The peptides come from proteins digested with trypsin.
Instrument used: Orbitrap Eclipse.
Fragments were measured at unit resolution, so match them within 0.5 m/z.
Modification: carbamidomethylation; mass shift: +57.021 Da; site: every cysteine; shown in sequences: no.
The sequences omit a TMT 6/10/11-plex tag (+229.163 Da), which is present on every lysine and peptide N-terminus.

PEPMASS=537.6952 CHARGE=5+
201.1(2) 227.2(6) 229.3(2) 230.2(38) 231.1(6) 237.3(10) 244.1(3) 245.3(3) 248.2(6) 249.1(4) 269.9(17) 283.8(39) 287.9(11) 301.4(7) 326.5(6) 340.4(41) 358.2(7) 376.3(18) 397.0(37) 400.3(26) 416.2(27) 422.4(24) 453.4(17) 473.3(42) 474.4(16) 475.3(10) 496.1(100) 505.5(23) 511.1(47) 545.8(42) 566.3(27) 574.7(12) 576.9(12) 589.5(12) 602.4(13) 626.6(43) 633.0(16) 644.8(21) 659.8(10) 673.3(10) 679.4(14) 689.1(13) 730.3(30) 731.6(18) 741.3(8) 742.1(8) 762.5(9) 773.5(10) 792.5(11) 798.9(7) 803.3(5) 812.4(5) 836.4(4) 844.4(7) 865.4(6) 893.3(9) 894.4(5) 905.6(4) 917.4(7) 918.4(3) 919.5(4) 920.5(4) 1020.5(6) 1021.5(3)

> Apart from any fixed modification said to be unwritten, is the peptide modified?
No reportable modification.

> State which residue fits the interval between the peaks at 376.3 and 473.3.
The match is proline (P): gap 97.0, residue mass 97.1.

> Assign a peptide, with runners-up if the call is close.
QAHILLDCGEDNVCKPK
Conf.: confident
Next best: n/a

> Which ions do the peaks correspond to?
mz,ion
376.3,y1 +K
473.3,y2 +P
237.3,y2 2+
496.1,y4 2+ +CK
545.8,y5 2+ +V
602.4,y6 2+ +N
358.2,b1 +Q
566.3,b3 +AH
283.8,b3 2+
679.4,b4 +I
340.4,b4 2+
792.5,b5 +L
397.0,b5 2+
905.6,b6 +L
453.4,b6 2+
1020.5,b7 +D
511.1,b7 2+
741.3,b11 2+
474.4,y2 isotope
1021.5,b7 isotope